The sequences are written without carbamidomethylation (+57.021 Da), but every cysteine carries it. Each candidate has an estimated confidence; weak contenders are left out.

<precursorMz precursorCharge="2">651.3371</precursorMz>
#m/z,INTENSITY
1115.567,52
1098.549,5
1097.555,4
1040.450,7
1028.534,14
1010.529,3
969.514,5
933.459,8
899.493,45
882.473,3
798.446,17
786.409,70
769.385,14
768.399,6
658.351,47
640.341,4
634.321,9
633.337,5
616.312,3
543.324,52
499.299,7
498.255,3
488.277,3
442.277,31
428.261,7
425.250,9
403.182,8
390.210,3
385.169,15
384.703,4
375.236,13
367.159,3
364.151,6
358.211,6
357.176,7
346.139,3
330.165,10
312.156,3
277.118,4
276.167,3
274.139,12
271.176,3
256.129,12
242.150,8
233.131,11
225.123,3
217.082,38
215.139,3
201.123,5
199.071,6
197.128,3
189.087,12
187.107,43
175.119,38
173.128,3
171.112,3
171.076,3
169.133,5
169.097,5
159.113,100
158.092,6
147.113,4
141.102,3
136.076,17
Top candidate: SVSELQDTPAVR (near certain, 99%)
Modified residues: none
Formula: C54H92N16O21
Calculated monoisotopic mass: 1300.6623 Da
Source protein: Large ribosomal subunit protein uL30 (rpmD, Q1LI55)
Organism: Cupriavidus metallidurans
Measured neutral mass: 1300.660 Da
Cleavage: one end was not made by the enzyme
Assignments: y1-NH3 at 158.092 | a2 at 159.113 | b2-H2O at 169.097 | internal-AV at 171.112 | y1 at 175.119 | b2 at 187.107 | internal-SE-CO at 189.087 | internal-SE-H2O at 199.071 | internal-SE at 217.082 | internal-LQ at 242.150 | b3-H2O at 256.129 | b3 at 274.139 | internal-SEL-H2O at 312.156 | internal-SEL at 330.165 | internal-LQD at 357.176 | y7-H2O^2 at 384.703 | b4-H2O at 385.169 | b4 at 403.182 | y4-NH3 at 425.250 | y4 at 442.277 | b5-H2O at 498.255 | y5 at 543.324 | y6-H2O at 640.341 | y6 at 658.351 | y7-H2O at 768.399 | y7-NH3 at 769.385 | y7 at 786.409 | y8-NH3 at 882.473 | y8 at 899.493 | y9-H2O at 1010.529 | y9 at 1028.534 | y10-H2O at 1097.555 | y10-NH3 at 1098.549 | y10 at 1115.567

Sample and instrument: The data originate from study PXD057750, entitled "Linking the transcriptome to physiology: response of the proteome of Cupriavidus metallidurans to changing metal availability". The biological source of the sample is Cupriavidus metallidurans CH34. Recorded for this sample: medium: Tris-buffered mineral salt medium with sodium gluconate. The protease used was trypsin. Instrument: Orbitrap Exploris 480 (fragmentation by HCD).